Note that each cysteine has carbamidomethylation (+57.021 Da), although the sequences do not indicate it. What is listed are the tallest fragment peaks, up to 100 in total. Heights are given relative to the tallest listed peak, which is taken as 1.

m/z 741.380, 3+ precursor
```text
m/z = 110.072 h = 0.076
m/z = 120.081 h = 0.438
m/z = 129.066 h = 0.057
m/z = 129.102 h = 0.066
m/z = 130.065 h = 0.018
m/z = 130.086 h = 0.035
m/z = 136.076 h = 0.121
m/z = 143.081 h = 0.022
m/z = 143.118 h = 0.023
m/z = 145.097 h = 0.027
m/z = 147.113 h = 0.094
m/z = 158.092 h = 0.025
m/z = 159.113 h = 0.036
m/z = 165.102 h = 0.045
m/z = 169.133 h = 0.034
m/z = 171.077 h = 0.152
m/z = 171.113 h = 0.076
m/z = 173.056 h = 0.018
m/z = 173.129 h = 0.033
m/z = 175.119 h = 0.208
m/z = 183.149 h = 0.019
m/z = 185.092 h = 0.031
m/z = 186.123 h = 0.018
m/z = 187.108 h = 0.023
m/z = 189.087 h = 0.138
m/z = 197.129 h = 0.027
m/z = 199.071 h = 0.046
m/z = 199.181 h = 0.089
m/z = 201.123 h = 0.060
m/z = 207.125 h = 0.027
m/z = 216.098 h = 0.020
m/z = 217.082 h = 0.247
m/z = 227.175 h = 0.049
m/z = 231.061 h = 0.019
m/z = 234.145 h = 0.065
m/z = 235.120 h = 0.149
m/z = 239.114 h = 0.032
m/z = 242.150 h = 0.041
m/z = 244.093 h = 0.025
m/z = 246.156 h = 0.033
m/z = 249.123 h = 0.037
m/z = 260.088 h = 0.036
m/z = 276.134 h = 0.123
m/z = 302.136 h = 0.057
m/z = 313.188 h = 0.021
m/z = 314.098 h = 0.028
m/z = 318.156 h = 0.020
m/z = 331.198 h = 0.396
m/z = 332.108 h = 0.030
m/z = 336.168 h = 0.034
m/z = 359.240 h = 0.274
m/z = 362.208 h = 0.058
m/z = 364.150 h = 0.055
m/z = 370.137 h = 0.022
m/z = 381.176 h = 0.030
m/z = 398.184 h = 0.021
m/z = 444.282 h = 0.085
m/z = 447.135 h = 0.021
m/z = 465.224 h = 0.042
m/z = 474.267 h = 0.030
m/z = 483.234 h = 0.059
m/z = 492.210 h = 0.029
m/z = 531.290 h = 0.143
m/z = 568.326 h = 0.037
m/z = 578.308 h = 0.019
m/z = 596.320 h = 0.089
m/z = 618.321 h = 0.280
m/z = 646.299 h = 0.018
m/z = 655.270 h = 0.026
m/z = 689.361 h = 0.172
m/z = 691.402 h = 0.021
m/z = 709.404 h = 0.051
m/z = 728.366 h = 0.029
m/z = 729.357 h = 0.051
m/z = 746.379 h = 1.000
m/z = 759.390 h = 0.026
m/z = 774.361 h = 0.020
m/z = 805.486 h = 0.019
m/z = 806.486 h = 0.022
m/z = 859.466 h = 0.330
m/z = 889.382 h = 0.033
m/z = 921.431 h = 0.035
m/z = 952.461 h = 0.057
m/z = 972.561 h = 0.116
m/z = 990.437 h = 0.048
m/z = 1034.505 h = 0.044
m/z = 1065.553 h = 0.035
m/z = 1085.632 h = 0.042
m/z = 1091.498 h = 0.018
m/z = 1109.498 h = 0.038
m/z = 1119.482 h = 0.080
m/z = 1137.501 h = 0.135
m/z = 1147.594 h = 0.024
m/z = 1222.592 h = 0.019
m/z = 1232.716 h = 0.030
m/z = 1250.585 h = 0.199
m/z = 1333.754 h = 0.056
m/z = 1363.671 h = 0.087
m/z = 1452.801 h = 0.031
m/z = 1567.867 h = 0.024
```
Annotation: 175.119 y1; 246.156 y2; 359.240 y3; 474.267 y4; 531.290 y5; 618.321 y6; 689.361 y7; 746.379 y8; 859.466 y9; 1085.632 y11; 1333.754 y13; 1567.867 y15; 217.082 b2; 364.150 b3; 492.210 b4; 655.270 b5; 889.382 b7; 990.437 b8; 1137.501 b9; 1250.585 b10; 1363.671 b11; 158.092 y1-NH3; 728.366 y8-H2O; 729.357 y8-NH3; 1452.801 y14-H2O; 199.071 b2-H2O; 1119.482 b9-H2O; 189.087 a2; 1222.592 a10; 129.066 GA internal; 143.118 LG-CO internal; 171.113 LG internal; 173.056 GD internal; 199.181 IL-CO internal; 207.125 PH-CO internal; 216.098 GAS internal; 227.175 IL internal; 235.120 PH internal; 239.114 HT internal; 242.150 LGA internal; 249.123 TF internal; 260.088 SGD internal; 276.134 FQ internal; 318.156 PHT-H2O internal; 336.168 PHT internal; 362.208 TFI internal; 398.184 YPH internal; 483.234 PHTF internal; 596.320 PHTFI internal; 709.404 PHTFIL internal; 110.072 Imm-H; 120.081 Imm-F; 136.076 Imm-Y
Proposed sequence: TDFQYPHTFILLGASGDLAR (confidence 0.99)
Mods: none
Theoretical neutral mass: 2221.1168 Da
Intensity explained: 72%

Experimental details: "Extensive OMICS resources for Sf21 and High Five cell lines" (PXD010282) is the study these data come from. Organisms in this study: Spodoptera frugiperda and Trichoplusia ni. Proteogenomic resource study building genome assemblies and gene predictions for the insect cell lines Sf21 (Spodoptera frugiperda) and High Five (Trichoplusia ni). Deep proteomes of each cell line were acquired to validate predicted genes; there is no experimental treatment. Recorded for this sample: strain: Sf21; material: cells; extract: tryptic peptides, high pH reversed-phase prefractionated; method: MaxQuant Andromeda peak list, HCD FTMS. Proteins were subjected to digestion with trypsin. Processing: isotope clusters collapsed and converted to charge 1; other peaks left as measured.